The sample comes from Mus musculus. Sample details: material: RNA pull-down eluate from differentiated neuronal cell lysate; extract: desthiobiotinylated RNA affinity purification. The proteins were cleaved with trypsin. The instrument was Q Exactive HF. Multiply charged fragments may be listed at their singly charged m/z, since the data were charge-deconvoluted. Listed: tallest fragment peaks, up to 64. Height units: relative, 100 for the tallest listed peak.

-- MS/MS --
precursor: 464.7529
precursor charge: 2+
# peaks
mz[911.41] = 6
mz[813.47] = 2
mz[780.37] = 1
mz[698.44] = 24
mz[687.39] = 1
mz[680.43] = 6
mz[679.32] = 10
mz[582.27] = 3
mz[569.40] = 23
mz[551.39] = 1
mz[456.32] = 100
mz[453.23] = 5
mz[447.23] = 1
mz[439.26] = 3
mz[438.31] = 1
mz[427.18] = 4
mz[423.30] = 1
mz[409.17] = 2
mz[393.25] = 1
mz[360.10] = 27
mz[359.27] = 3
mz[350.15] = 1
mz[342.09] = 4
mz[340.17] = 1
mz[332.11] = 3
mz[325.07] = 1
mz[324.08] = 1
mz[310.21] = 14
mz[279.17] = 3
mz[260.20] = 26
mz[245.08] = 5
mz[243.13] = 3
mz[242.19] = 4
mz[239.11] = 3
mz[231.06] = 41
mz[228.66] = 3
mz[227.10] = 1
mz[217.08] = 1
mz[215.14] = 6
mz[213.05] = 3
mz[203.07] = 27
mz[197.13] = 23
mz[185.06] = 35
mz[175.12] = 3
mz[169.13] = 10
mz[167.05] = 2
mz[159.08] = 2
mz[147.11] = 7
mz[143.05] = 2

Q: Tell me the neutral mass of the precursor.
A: With 1.00728 as the proton mass, (m/z − 1.00728) × 2 = 927.491 Da.

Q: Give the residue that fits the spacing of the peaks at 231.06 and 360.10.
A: It works out to 129.04, which fits glutamate (E) (residue mass 129.04).

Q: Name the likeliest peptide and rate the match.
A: DDEIPVLK, high, 99%

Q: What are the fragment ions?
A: 147.11 -> y1 | 169.13 -> int PV-CO | 197.13 -> int PV | 203.07 -> a2 | 213.05 -> b2-H2O | 215.14 -> int EI-CO | 217.08 -> int DE-CO | 228.66 -> y4++ | 231.06 -> b2 | 242.19 -> y2-H2O | 243.13 -> int EI | 245.08 -> int DE | 260.20 -> y2 | 310.21 -> int IPV | 332.11 -> a3 | 342.09 -> b3-H2O | 359.27 -> y3 | 360.10 -> b3 | 423.30 -> int IPVL | 438.31 -> y4-H2O | 439.26 -> int EIPV | 456.32 -> y4 | 569.40 -> y5 | 680.43 -> y6-H2O | 698.44 -> y6 | 813.47 -> y7

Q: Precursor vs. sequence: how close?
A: With a calculated m/z of 464.7529, the error comes to -0.1 ppm.

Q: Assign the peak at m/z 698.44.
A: m/z 698.44 is labelled y6, which refers to the last 6 residues (EIPVLK), charge 1+.

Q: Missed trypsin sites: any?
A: Zero.

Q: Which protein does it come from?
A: Eukaryotic translation initiation factor 5B (Eif5b, Q05D44), residues 949 to 956.